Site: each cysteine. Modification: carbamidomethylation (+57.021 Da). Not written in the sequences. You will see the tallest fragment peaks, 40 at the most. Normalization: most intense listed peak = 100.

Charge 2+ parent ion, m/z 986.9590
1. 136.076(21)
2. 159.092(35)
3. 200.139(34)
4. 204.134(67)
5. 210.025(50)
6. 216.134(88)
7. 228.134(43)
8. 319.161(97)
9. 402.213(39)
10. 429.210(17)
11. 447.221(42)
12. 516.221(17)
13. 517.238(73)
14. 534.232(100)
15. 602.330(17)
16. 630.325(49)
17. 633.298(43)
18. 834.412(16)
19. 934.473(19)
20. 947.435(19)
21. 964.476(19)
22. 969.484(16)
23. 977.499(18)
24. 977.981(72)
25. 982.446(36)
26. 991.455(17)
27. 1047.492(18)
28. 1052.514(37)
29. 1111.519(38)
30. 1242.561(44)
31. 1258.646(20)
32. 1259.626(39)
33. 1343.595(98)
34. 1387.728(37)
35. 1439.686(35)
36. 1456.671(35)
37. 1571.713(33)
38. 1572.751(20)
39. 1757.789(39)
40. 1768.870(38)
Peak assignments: {"534.232": "y_4", "633.298": "y_5 +V", "1111.519": "y_9", "1242.561": "y_10 +M", "1343.595": "y_11 +T", "1456.671": "y_12 +I", "1571.713": "y_13 +N(deam)", "1757.789": "y_14 +W", "216.134": "b_2 +SK", "402.213": "b_3 +W", "517.238": "b_4 +N(deam)", "630.325": "b_5 +I", "991.455": "b_8 +TME", "1439.686": "b_12", "516.221": "y_4-H2O", "602.330": "a_5", "136.076": "immonium Y", "159.092": "immonium W"}
Sequence: SKWN(deam)ITMESYVVHTNY
ID confidence: 99%
Modified residues: deamidation on N4
Calculated monoisotopic mass: 1971.9037 Da
Precursor error: -0.1 ppm
Matched intensity: 51%
Backbone bonds with an ion: 9 of 15
Measured neutral mass: 1971.903 Da
Residues whose order the peaks leave open: S1-K2, S9-V11, H13-Y16

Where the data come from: The sample under study is from Homo sapiens. Conditions of this sample: material: lung tissue; clinical group: adjacent non-malignant lung tissue; method: nanoLC-MS/MS, Q Exactive Plus, data-dependent, label-free. Ions fragmented via HCD.